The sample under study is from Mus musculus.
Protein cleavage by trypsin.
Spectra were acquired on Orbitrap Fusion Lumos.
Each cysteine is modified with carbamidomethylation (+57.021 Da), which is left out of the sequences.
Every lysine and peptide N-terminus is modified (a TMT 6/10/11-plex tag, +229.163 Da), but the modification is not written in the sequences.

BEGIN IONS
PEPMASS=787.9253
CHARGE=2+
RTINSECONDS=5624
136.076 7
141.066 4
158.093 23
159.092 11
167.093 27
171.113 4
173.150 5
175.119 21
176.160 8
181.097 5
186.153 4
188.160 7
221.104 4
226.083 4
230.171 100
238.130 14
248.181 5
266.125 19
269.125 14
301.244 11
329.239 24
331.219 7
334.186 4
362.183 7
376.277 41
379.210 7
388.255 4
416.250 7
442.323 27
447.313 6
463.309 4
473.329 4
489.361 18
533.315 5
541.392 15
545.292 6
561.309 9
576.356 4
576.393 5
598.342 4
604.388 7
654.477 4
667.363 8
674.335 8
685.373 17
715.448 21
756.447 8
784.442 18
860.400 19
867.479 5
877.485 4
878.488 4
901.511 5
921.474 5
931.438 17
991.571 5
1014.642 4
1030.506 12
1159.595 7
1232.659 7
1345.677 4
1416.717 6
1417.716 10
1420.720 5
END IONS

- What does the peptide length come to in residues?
  12 residues.

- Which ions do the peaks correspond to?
  y1+	175.119
y7+	715.448
y9+	901.511
y11+	1159.595
b1+	416.250
b2+	545.292
b3+	674.335
b5+	860.400
b6+	931.438
b7+	1030.506
y1-NH3+	158.093
a1+	388.255
Imm-W	159.092
cleaved tag	230.171

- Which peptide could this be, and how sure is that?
    WEEADAVIVSAR (99%)

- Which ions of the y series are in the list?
  y1, y7, y9 and y11.